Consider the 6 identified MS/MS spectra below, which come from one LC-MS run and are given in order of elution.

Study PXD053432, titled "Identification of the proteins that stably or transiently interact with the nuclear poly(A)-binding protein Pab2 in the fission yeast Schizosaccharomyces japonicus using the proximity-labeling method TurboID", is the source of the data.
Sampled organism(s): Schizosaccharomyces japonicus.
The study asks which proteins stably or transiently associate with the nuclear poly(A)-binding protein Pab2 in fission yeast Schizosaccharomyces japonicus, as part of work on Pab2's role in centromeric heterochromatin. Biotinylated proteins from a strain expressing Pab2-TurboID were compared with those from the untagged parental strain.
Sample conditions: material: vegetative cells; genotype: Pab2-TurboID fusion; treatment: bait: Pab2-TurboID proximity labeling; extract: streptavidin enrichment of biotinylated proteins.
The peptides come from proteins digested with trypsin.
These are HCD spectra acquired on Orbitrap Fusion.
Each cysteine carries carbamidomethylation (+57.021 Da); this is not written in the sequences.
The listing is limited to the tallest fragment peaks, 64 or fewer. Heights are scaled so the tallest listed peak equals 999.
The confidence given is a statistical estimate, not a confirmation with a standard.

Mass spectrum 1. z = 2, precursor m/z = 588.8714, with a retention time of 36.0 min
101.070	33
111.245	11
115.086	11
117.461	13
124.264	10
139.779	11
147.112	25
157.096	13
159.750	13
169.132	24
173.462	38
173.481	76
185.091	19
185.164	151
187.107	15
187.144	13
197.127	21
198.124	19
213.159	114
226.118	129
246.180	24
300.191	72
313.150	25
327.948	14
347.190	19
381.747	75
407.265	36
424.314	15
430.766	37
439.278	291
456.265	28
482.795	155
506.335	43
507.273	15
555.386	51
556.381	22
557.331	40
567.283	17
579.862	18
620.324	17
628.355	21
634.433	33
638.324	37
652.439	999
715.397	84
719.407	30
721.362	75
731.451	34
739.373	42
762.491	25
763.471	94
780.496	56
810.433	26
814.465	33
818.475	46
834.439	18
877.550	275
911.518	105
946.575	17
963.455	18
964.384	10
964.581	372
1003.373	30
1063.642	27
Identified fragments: 147.112 (y1 +K) | 246.180 (y2 +V) | 555.386 (y5 +PIV) | 652.439 (y6 +P) | 780.496 (y7 +Q) | 877.550 (y8 +P) | 439.278 (y8++) | 964.581 (y9 +S) | 482.795 (y9++) | 1063.642 (y10 +V) | 213.159 (b2 +LV) | 300.191 (b3 +S) | 719.407 (b7) | 763.471 (y7-NH3) | 430.766 (y8-NH3++) | 946.575 (y9-H2O) | 185.164 (a2) | 579.862 (parent-H2O++) | 157.096 (internal SP-CO) | 185.091 (internal SP) | 187.107 (internal VS) | 198.124 (internal PQ-CO) | 226.118 (internal PQ) | 313.150 (internal SPQ) | 407.265 (internal PPIV) | 506.335 (internal PPIVV) | 101.070 (imm Q)
Candidate peptides:
- LVSPQPPIVVK - 99%
Theoretical neutral mass: 1175.7278 Da
Apparently also in the isolation window: GHLSTAATIPVSAPLAEK (3+, m/z 588.33): 347.190 (y3) | 557.331 (y5) | 567.283 (b6) | 638.324 (b7) | 715.397 (y7) | 739.373 (b8) | 814.465 (y8) | 911.518 (y9)

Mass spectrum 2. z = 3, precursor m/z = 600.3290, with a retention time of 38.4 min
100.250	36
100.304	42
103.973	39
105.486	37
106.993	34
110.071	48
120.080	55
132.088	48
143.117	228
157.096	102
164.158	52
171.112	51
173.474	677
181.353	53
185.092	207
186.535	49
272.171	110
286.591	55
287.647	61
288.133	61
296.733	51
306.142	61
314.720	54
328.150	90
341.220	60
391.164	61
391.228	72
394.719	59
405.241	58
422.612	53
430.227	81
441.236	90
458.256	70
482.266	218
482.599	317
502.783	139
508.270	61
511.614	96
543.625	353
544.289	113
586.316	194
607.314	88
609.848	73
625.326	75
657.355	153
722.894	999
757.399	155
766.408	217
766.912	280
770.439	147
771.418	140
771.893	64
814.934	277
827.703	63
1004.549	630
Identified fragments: 586.316 (y6) | 657.355 (y7 +A) | 770.439 (y8 +L) | 1004.549 (y10 +PH) | 502.783 (y10++) | 609.848 (y12++ +TI) | 722.894 (y14++ +PE) | 766.408 (y15++ +S) | 814.934 (y16++ +P) | 543.625 (y16+++) | 171.112 (b2 +GI) | 157.096 (y3-H2O++) | 757.399 (y15-H2O++) | 143.117 (a2) | 185.092 (internal PS) | 328.150 (internal PET) | 441.236 (internal PETI) | 110.071 (imm H) | 766.912 (y15++ isotope)
Candidate peptides:
- GIPSPETIPHLAPSASPK - 90%
Theoretical neutral mass: 1797.9625 Da

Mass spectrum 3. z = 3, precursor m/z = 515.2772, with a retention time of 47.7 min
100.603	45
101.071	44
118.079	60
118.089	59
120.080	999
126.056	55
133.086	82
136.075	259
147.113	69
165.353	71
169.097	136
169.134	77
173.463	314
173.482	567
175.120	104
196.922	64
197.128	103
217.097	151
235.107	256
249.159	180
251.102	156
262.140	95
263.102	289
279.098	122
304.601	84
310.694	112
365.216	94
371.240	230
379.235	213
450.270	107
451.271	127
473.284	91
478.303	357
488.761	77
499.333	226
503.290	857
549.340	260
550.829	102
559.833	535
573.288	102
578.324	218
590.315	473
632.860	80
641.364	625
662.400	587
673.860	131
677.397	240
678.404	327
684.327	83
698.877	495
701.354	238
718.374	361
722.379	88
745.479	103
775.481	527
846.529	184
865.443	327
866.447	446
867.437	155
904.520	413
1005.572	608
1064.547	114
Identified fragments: 175.120 (y1 +R) | 371.240 (y3 +PV) | 499.333 (y4 +K) | 662.400 (y5 +Y) | 775.481 (y6 +L) | 904.520 (y7 +E) | 1005.572 (y8 +T) | 503.290 (y8++) | 559.833 (y9++ +L) | 641.364 (y10++ +Y) | 698.877 (y11++ +D) | 263.102 (b2 +FD) | 550.829 (y9-H2O++) | 235.107 (a2) | 251.102 (internal DY-CO) | 279.098 (internal DY) | 120.080 (imm F) | 136.075 (imm Y)
Candidate peptides:
- FDYLTELYKPVR - 99%
Theoretical neutral mass: 1542.8082 Da
Apparently also in the isolation window: VPPAIAQFQNTLDK (3+, m/z 514.62): 147.113 (y1) | 197.128 (b2) | 262.140 (y2) | 365.216 (b4) | 478.303 (b5) | 549.340 (b6) | 590.315 (y5) | 677.397 (b7) | 718.374 (y6) | 865.443 (y7)

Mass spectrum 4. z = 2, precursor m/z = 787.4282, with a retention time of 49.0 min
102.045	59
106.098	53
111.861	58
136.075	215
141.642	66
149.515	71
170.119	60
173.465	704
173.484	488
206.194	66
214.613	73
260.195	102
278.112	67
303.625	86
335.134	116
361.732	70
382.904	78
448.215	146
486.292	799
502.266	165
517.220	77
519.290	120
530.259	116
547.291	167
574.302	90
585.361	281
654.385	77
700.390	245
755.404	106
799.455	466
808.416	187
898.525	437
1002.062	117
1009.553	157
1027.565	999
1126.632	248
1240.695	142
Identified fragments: 260.195 (y2 +LK) | 486.292 (y4 +PE) | 585.361 (y5 +V) | 700.390 (y6 +D) | 799.455 (y7 +V) | 898.525 (y8 +V) | 1027.565 (y9 +E) | 1126.632 (y10 +V) | 1240.695 (y11 +N) | 448.215 (b4) | 547.291 (b5 +V) | 1009.553 (y9-H2O) | 530.259 (b5-NH3) | 519.290 (a5) | 278.112 (internal YN) | 335.134 (internal GYN) | 136.075 (imm Y)
Candidate peptides:
- LGYNVEVVDVPELK - 99%
Theoretical neutral mass: 1572.8399 Da

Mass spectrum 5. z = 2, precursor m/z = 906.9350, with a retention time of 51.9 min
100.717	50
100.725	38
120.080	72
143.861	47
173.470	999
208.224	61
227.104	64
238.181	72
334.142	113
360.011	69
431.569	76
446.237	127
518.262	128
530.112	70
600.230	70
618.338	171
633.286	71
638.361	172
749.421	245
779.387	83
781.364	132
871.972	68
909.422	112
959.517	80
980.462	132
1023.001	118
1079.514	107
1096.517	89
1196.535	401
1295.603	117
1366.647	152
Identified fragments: 781.364 (y6) | 909.422 (y7 +Q) | 980.462 (y8 +A) | 1196.535 (y10 +TD) | 1295.603 (y11 +V) | 1366.647 (y12 +A) | 334.142 (b3 +GEF) | 518.262 (b5 +IA) | 120.080 (imm F)
Candidate peptides:
- GEFIAVTDAQCLEGFR - 90%
Theoretical neutral mass: 1811.8512 Da

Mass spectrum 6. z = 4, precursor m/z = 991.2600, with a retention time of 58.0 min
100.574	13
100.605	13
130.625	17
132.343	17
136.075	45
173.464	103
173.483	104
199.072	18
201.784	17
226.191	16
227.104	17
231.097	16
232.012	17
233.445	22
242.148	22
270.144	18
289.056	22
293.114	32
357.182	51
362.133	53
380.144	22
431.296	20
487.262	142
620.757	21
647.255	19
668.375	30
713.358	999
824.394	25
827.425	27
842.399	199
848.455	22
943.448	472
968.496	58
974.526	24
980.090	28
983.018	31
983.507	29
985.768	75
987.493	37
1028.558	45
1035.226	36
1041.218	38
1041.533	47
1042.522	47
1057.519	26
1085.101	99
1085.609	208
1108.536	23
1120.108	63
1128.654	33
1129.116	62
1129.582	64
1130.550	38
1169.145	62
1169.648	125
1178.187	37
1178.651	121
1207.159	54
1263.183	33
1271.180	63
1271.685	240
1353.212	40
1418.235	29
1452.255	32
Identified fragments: 487.262 (y4) | 713.358 (y6 +PE) | 357.182 (y6++) | 842.399 (y7 +E) | 943.448 (y8 +T) | 1042.522 (y9 +V) | 242.148 (b2 +IQ) | 668.375 (b6) | 1028.558 (b18++) | 1085.101 (b19++ +L) | 1271.180 (b23++) | 824.394 (y7-H2O) | 1120.108 (b20-NH3++) | 1169.145 (b21-H2O++) | 1169.648 (b21-NH3++) | 1452.255 (b26-NH3++) | 227.104 (internal EP) | 231.097 (internal TE) | 293.114 (internal EY) | 362.133 (internal YES-H2O) | 380.144 (internal YES) | 136.075 (imm Y) | 1085.609 (b19++ isotope)
Candidate peptides:
- IQVNNVSPDKNELLLQHLLSVGEYESVTEPEPNTR - 90%
Theoretical neutral mass: 3961.0069 Da